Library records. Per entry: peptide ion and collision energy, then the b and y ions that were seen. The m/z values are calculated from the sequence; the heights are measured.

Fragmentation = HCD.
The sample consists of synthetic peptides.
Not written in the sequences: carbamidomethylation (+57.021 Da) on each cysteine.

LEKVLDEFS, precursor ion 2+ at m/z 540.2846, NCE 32
pico 106.050 intens. 760 (y1)
pico 243.134 intens. 260 (b2)
pico 253.118 intens. 750 (y2)
pico 349.708 intens. 80 (b6^2+)
pico 371.229 intens. 110 (b3)
pico 470.297 intens. 450 (b4)
pico 583.381 intens. 330 (b5)
pico 698.408 intens. 190 (b6)
pico 827.451 intens. 1000 (b7)
pico 837.435 intens. 360 (y7)
pico 966.478 intens. 150 (y8)
pico 974.519 intens. 100 (b8)

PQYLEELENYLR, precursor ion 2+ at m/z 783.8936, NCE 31
pico 175.119 intens. 240 (y1)
pico 226.119 intens. 1000 (b2)
pico 288.203 intens. 30 (y2)
pico 389.182 intens. 480 (b3)
pico 451.266 intens. 30 (y3)
pico 502.266 intens. 140 (b4)
pico 565.309 intens. 150 (y4)
pico 631.309 intens. 60 (b5)
pico 694.352 intens. 220 (y5)
pico 760.351 intens. 60 (b6)
pico 807.436 intens. 260 (y6)
pico 936.479 intens. 410 (y7)
pico 1065.521 intens. 600 (y8)
pico 1178.605 intens. 510 (y9)
pico 1341.668 intens. 930 (y10)
pico 1469.727 intens. 80 (y11)

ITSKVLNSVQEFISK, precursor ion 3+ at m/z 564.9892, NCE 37
pico 147.113 intens. 210 (y1)
pico 215.139 intens. 330 (b2)
pico 234.145 intens. 1000 (y2)
pico 347.229 intens. 380 (y3)
pico 422.250 intens. 60 (b8^2+)
pico 430.266 intens. 100 (b4)
pico 494.297 intens. 530 (y4)
pico 529.334 intens. 270 (b5)
pico 623.340 intens. 410 (y5)
pico 642.419 intens. 120 (b6)
pico 696.398 intens. 90 (y12^2+)
pico 730.411 intens. 110 (b13^2+)
pico 739.914 intens. 50 (y13^2+)
pico 751.398 intens. 900 (y6)
pico 756.461 intens. 100 (b7)
pico 790.438 intens. 60 (y14^2+)
pico 843.493 intens. 290 (b8)
pico 850.467 intens. 190 (y7)
pico 937.499 intens. 210 (y8)
pico 942.562 intens. 20 (b9)
pico 1051.542 intens. 230 (y9)
pico 1164.626 intens. 260 (y10)
pico 1263.694 intens. 120 (y11)

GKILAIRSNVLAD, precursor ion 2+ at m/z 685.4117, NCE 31
pico 134.045 intens. 70 (y1)
pico 186.124 intens. 1000 (b2)
pico 205.082 intens. 320 (y2)
pico 299.208 intens. 610 (b3)
pico 318.166 intens. 120 (y3)
pico 412.292 intens. 250 (b4)
pico 417.234 intens. 10 (y4)
pico 420.277 intens. 20 (b8^2+)
pico 477.298 intens. 340 (b9^2+)
pico 483.329 intens. 180 (b5)
pico 526.832 intens. 860 (b10^2+)
pico 583.374 intens. 510 (b11^2+)
pico 596.413 intens. 70 (b6)
pico 618.893 intens. 360 (b12^2+)
pico 752.514 intens. 80 (b7)
pico 774.410 intens. 190 (y7)
pico 887.495 intens. 330 (y8)
pico 953.589 intens. 150 (b9)
pico 958.532 intens. 680 (y9)
pico 1052.657 intens. 440 (b10)
pico 1071.616 intens. 780 (y10)
pico 1165.742 intens. 190 (b11)
pico 1184.700 intens. 440 (y11)

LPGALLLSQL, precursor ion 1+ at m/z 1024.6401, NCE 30
pico 132.102 intens. 20 (y1)
pico 211.144 intens. 40 (b2)
pico 260.160 intens. 40 (y2)
pico 268.166 intens. 50 (b3)
pico 339.203 intens. 710 (b4)
pico 347.193 intens. 50 (y3)
pico 452.287 intens. 1000 (b5)
pico 460.277 intens. 20 (y4)
pico 565.371 intens. 850 (b6)
pico 573.361 intens. 40 (y5)
pico 678.455 intens. 200 (b7)
pico 686.445 intens. 20 (y6)
pico 765.487 intens. 40 (b8)
pico 893.545 intens. 90 (b9)
pico 911.556 intens. 70 (y9)